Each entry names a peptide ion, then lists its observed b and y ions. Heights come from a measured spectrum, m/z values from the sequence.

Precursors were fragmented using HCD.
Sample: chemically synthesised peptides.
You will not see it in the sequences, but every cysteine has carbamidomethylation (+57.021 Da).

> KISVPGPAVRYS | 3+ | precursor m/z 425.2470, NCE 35
106.050 (15) y1
242.186 (5) b2
263.173 (2) b5++
269.113 (3) y2
329.218 (5) b3
340.211 (1) b7++
346.690 (76) y6++
375.201 (2) y7++
423.727 (11) y8++
425.214 (20) y3
428.287 (67) b4
524.283 (54) y4
582.361 (35) b6
595.320 (100) y5
692.373 (45) y6
749.394 (40) y7
846.447 (4) y8

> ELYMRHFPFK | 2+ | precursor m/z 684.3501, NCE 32
147.113 (34) y1
243.134 (17) b2
294.181 (31) y2
391.234 (100) y3
406.197 (6) b3
415.703 (12) b6++
481.755 (3) y7++
489.237 (28) b7++
537.763 (19) b8++
538.302 (25) y4
563.287 (18) y8++
611.297 (14) b9++
619.829 (13) y9++
693.339 (24) b5
830.398 (43) b6
962.503 (14) y7
977.466 (78) b7
1074.519 (1) b8
1125.566 (23) y8
1221.587 (6) b9
1238.650 (2) y9

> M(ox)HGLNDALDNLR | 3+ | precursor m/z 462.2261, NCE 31
175.119 (16) y1
285.102 (11) b2
285.129 (3) b5++
288.203 (6) y2
315.682 (5) y5++
342.123 (5) b3
342.642 (18) b6++
378.161 (1) b7++
402.246 (34) y3
455.207 (9) b4
517.273 (100) y4
522.278 (1) y9++
569.250 (11) b5
630.357 (74) y5
684.277 (42) b6
701.394 (7) y6
755.314 (25) b7
816.421 (2) y7

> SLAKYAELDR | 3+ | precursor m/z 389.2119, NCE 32
175.119 (39) y1
201.123 (12) b2
290.146 (14) y2
403.230 (26) y3
447.738 (10) y7++
483.256 (5) y8++
532.273 (19) y4
563.319 (2) b5
603.310 (45) y5
634.356 (1) b6
766.373 (100) y6
894.468 (3) y7

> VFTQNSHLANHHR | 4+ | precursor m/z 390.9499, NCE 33
156.593 (4) y2++
175.119 (60) y1
225.122 (10) y3++
247.144 (11) b2
282.143 (6) y4++
295.491 (2) y7+++
312.178 (47) y2
317.662 (8) y5++
324.502 (1) y8+++
374.204 (11) y6++
438.885 (5) y11+++
442.734 (35) y7++
449.237 (25) y3
486.250 (26) y8++
543.271 (48) y9++
563.280 (43) y4
607.300 (14) y10++
634.317 (100) y5
657.824 (26) y11++
747.401 (68) y6
884.460 (15) y7
971.492 (10) y8
1085.535 (7) y9

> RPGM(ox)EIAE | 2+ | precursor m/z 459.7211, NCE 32
148.060 (62) y1
219.098 (41) y2
229.613 (4) b4++
254.161 (16) b2
294.134 (10) b5++
311.183 (3) b3
350.676 (4) b6++
386.195 (6) b7++
458.218 (17) b4
587.261 (100) b5
700.345 (40) b6
771.382 (27) b7

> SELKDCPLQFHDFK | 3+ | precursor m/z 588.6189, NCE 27
147.113 (15) y1
217.082 (55) b2
273.637 (3) y4++
294.181 (88) y2
330.166 (7) b3
347.171 (7) y5++
367.163 (12) b6++
409.208 (13) y3
411.201 (4) y6++
415.689 (21) b7++
472.231 (8) b8++
516.269 (13) y8++
536.261 (6) b9++
546.267 (22) y4
573.288 (10) b5
596.284 (14) y9++
609.795 (1) b10++
653.798 (15) y10++
678.324 (5) b11++
693.336 (52) y5
717.845 (35) y11++
733.319 (58) b6
735.838 (100) b12++
774.387 (59) y12++
809.372 (6) b13++
821.394 (46) y6
830.371 (4) b7
838.909 (4) y13++
934.478 (6) y7
943.455 (12) b8
1031.531 (8) y8
1071.514 (5) b9
1191.562 (2) y9
1218.582 (3) b10
1306.589 (3) y10